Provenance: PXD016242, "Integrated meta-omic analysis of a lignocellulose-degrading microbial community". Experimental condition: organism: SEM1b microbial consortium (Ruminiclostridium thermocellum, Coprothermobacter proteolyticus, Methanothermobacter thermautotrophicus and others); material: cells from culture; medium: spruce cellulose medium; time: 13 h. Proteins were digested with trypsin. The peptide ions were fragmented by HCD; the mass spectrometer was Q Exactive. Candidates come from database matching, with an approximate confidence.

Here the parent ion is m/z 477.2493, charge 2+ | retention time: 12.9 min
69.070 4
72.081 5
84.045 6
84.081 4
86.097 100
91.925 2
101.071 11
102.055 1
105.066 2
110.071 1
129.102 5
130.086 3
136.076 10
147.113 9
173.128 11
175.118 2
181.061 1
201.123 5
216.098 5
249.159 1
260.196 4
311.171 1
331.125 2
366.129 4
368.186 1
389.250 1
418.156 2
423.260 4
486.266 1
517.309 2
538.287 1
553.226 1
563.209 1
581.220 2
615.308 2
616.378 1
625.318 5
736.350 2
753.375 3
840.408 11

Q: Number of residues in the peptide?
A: It has 8 residues.

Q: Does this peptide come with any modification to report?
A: None.

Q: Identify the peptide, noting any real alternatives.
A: ISQSDYIK
Chance of being right: 99%
Runners-up: nothing close

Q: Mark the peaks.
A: 84.045 immonium Q-NH3, 84.081 immonium K-NH3, 86.097 immonium L/I, 101.071 immonium Q, 129.102 y1-H2O, 130.086 y1-NH3, 136.076 immonium Y, 147.113 y1, 173.128 a2, 201.123 b2, 216.098 internal SQ, 260.196 y2, 311.171 b3-H2O, 331.125 internal QSD, 366.129 internal SDY, 368.186 y6-H2O^2, 418.156 internal SQSD, 423.260 y3, 538.287 y4, 625.318 y5, 736.350 y6-NH3, 753.375 y6, 840.408 y7
Likely also present: TRIDEAQVQTIR (3+, m/z 477.26): 175.118 y1, 389.250 y3, 486.266 b4, 517.309 y4, 615.308 b5, 616.378 y5